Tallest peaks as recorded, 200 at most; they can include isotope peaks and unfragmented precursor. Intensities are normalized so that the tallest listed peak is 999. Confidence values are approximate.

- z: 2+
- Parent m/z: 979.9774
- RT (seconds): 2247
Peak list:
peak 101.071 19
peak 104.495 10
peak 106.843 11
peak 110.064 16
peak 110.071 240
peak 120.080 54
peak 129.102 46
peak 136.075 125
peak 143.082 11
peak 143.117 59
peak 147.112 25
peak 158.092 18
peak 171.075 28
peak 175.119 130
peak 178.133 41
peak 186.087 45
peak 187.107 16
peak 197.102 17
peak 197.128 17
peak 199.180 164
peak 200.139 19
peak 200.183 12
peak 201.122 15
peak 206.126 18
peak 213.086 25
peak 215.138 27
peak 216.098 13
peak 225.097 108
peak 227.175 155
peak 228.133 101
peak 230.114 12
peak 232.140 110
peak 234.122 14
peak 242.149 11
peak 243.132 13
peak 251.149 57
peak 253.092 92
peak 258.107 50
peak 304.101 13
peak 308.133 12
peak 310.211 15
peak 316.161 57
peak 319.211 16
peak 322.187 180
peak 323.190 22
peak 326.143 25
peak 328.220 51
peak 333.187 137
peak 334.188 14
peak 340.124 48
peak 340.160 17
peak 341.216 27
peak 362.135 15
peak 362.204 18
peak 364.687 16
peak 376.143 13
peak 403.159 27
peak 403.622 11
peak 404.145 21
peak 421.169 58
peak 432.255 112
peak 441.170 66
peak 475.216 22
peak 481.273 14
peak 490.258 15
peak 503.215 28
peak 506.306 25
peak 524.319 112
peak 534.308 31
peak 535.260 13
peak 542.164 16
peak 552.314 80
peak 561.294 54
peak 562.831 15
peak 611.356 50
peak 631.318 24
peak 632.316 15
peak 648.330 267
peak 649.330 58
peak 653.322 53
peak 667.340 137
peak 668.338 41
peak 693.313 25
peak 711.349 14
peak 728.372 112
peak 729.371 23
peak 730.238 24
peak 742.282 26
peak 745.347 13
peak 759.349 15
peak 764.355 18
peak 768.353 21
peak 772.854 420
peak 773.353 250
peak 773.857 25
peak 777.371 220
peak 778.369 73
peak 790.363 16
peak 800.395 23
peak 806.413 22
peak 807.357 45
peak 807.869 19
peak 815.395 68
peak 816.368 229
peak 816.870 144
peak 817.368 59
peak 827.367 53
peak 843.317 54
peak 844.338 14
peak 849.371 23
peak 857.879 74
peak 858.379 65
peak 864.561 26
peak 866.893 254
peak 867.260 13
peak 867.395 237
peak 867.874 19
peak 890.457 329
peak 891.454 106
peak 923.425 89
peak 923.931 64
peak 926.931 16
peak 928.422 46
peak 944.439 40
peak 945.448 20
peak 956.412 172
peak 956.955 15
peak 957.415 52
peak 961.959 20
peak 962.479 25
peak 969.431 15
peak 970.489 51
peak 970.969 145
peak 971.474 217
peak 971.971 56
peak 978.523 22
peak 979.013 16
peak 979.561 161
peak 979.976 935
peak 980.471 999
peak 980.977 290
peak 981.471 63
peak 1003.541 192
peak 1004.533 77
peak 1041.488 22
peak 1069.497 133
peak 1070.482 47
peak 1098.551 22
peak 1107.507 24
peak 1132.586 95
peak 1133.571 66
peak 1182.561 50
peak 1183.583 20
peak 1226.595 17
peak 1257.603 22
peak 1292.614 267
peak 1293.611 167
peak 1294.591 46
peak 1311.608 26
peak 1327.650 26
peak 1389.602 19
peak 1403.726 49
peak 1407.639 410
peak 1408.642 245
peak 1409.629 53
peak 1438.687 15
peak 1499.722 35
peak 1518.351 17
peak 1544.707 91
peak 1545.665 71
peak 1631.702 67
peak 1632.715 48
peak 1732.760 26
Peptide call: LLTSHDC[Carbamidomethyl]EILESEVTGR (confident, 99%)
Chemical formula: C81H135N23O31S; Calculated mass: 1957.9415 Da; Precursor mass error: -0.6 ppm; Explained intensity: 73%; Protein match: E3 ubiquitin-protein ligase RNF213 (RNF213, Q63HN8); Organism: Homo sapiens; Neutral mass: 1957.940 Da; Order not shown by the fragments: none
Labelled peaks: 110.071 [H immonium], 158.092 [y1-NH3], 175.119 [y1], 197.102 [internal SH-CO], 197.128 [internal LT-H2O], 199.180 [a2], 200.183 [a2 iso1], 201.122 [internal VT], 215.138 [internal LT], 225.097 [internal SH], 227.175 [b2], 232.140 [y2], 243.132 [internal EI], 253.092 [internal HD], 308.133 [internal TSH-H2O], 310.211 [b3-H2O], 316.161 [y3-NH3], 326.143 [internal TSH], 328.220 [b3], 333.187 [y3], 334.188 [y3 iso1], 340.124 [internal SHD], 432.255 [y4], 441.170 [internal TSHD], 524.319 [a5], 534.308 [b5-H2O], 542.164 [internal HDC[Carbamidomethyl]E], 552.314 [b5], 561.294 [y5], 648.330 [y6], 649.330 [y6 iso1], 667.340 [b6], 668.338 [b6 iso1], 764.355 [b13(2+)], 772.854 [y13(2+)], 773.353 [y13(2+) iso1], 773.857 [y13(2+) iso2], 777.371 [y7], 778.369 [y7 iso1], 807.357 [y14-H2O(2+)], 816.368 [y14(2+)], 816.870 [y14(2+) iso1], 817.368 [y14(2+) iso2], 827.367 [b7], 857.879 [y15-H2O(2+)], 858.379 [y15-H2O(2+) iso1], 866.893 [y15(2+)], 867.395 [y15(2+) iso1], 890.457 [y8], 891.454 [y8 iso1], 928.422 [a8], 956.412 [b8], 957.415 [b8 iso1], 970.969 [p-H2O(2+)], 971.474 [p-H2O(2+) iso1], 971.971 [p-H2O(2+) iso2], 979.976 [p(2+)], 980.471 [p(2+) iso1], 980.977 [p(2+) iso2], 981.471 [p(2+) iso3], 1003.541 [y9], 1069.497 [b9], 1132.586 [y10], 1292.614 [y11], 1293.611 [y11 iso1], 1407.639 [y12], 1408.642 [y12 iso1], 1544.707 [y13]

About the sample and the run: The sample analysed here came from Homo sapiens. Conditions of this sample: run type: fraction series; strain: HCCLM3; material: cells; health: hepatocellular carcinoma; method: Q Exactive, data-dependent LC-MS/MS. The technique used to fragment the peptides was HCD.